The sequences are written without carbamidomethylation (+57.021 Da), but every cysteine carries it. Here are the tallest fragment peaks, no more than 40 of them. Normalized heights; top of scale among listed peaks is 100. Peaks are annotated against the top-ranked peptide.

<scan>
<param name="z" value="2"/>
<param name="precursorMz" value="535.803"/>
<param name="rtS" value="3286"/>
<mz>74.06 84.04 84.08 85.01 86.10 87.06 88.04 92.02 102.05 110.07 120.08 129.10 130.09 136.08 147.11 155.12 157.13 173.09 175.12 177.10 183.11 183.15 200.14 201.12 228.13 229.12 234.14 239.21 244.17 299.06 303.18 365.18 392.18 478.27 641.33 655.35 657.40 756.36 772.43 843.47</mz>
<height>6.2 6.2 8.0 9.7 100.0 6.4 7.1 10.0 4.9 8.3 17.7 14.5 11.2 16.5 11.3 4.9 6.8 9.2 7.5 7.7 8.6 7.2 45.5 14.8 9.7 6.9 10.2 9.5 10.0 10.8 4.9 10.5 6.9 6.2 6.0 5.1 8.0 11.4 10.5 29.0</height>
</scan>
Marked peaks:
175.12	y1
303.18	y3
657.40	y6
772.43	y7
843.47	y8
228.13	b2
87.06	a1
200.14	a2
84.04	imm(Q-NH3)
86.10	imm(L/I)
88.04	imm(D)
What it could be:
1) NIADQIIAGR - firm
Formula: C45H79N15O15
Calculated monoisotopic mass: 1069.5880 Da
Matched intensity: 46%
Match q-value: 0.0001
Measured neutral mass: 1069.591 Da

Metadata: The sample: organism: human gut metagenome; material: feces; clinical group: healthy; extract: protein fraction from sequential DNA/RNA/protein extraction, in-gel tryptic digest. Enzyme used for proteolysis: trypsin. Instrument of acquisition: Q Exactive HF.